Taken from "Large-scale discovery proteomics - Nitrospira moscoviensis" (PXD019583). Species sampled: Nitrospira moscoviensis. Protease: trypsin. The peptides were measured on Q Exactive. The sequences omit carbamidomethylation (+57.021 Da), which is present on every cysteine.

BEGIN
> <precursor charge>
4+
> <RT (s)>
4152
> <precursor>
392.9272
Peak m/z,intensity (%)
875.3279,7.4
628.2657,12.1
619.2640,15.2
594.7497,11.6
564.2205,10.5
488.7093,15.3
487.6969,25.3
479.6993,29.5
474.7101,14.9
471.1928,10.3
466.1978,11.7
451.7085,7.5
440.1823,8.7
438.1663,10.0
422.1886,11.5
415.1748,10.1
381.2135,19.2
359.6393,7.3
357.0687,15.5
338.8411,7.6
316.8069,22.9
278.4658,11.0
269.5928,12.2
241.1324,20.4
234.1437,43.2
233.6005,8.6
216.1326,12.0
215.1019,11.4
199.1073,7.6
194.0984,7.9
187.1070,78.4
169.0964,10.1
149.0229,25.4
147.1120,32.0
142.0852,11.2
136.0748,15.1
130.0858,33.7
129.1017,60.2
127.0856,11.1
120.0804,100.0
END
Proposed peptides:
#1 DVVADYKFPDFSK and a calcium ion in place of two protons (+37.947 Da), position not fixed by the fragments - 90%
Marked peaks: y1 147.1120, y2 234.1437, y3 381.2135, y10++ 628.2657, b2 215.1019, b7++ 415.1748, b8++ 488.7093, b10++ 594.7497, y1-H2O 129.1017, y1-NH3 130.0858, y2-H2O 216.1326, y10-H2O++ 619.2640, b8-H2O++ 479.6993, a2 187.1070, Imm-F 120.0804, Imm-Y 136.0748